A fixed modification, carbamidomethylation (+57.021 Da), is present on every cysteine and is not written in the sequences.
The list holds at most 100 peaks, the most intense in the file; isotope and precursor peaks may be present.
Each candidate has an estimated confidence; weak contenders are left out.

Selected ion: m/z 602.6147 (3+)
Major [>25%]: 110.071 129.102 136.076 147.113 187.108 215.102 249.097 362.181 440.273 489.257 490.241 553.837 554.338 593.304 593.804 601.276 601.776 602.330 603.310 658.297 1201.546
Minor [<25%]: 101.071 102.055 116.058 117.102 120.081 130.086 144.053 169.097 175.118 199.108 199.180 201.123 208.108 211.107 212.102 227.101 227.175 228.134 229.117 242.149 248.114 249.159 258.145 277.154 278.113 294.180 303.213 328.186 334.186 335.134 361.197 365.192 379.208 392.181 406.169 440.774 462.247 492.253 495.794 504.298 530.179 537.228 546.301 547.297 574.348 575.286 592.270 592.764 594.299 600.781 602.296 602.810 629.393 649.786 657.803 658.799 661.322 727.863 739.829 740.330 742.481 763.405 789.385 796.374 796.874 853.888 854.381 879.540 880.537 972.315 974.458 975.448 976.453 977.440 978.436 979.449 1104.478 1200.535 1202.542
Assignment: VDLYNPEGQ(deam)QDQDRK
Reliability: 90%
Modifications: deamidation on Q9
Theoretical neutral mass: 1804.8228 Da
Precursor mass error: -0.3 ppm
Bond coverage: 12 of 14
From protein: A-kinase anchor protein 4 (AKAP4, Q5JQC9)
Organism: Homo sapiens
Precursor neutral mass: 1804.822 Da
Order not shown by the fragments: G8-Q9, Q12-D13
Peaks accounted for:
| m/z | ion |
|---|---|
| 101.071 | immonium Q |
| 102.055 | immonium E |
| 129.102 | y1-H2O |
| 130.086 | y1-NH3 |
| 136.076 | immonium Y |
| 147.113 | y1 |
| 187.108 | a2 |
| 215.102 | b2 |
| 303.213 | y2 |
| 328.186 | b3 |
| 392.181 | internal DLY |
| 546.301 | y4 |
| 592.270 | y10-H2O++ |
| 592.764 | y10-NH3++ |
| 649.786 | y11-NH3++ |
| 658.297 | y11++ |
| 658.799 | y11++ 13C |
| 661.322 | y5 |
| 739.829 | y12++ |
| 740.330 | y12++ 13C |
| 789.385 | y6 |
| 796.374 | y13++ |
| 796.874 | y13++ 13C |
| 853.888 | y14++ |
| 975.448 | y8 |
| 976.453 | y8 13C |
| 1104.478 | y9 |
| 1201.546 | y10 |
| 1202.542 | y10 13C |

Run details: This one is from Homo sapiens. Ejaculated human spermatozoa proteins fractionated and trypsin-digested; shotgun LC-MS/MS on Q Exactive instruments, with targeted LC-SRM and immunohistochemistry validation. Sample details: material: ejaculated spermatozoa. Proteolysis: trypsin. The technique used to fragment the peptides was HCD.